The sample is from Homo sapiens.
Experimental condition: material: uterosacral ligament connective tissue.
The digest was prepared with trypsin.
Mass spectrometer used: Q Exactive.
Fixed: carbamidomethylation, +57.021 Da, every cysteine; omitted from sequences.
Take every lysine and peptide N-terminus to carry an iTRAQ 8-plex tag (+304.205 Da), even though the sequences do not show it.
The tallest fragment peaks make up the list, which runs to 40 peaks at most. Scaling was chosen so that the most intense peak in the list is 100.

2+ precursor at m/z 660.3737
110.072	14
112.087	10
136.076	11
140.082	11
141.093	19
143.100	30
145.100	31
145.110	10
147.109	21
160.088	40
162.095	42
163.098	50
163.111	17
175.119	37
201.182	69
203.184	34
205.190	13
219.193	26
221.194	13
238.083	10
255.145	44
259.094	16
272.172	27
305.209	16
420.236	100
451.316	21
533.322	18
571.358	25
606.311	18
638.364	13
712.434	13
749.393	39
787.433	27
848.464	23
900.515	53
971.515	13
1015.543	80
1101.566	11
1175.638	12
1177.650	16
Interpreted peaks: 112.09 -> immonium R-NH3, 175.12 -> y1, 255.15 -> y2-NH3, 272.17 -> y2, 420.24 -> b1, 533.32 -> b2, 571.36 -> y5, 749.39 -> b4, 787.43 -> y7, 848.46 -> b5, 900.52 -> y8
Best candidate: DISEVVTPR
Confidence in the match: high
PTMs: only the fixed ones | Calculated mass: 1318.7399 Da | Mass error: -5.4 ppm | Intensity explained: 37% | Backbone bonds with an ion: 6 of 8 | Protein: Complement factor B (CFB, P00751) | Location: 671-679 | Neutral mass: 1318.733 Da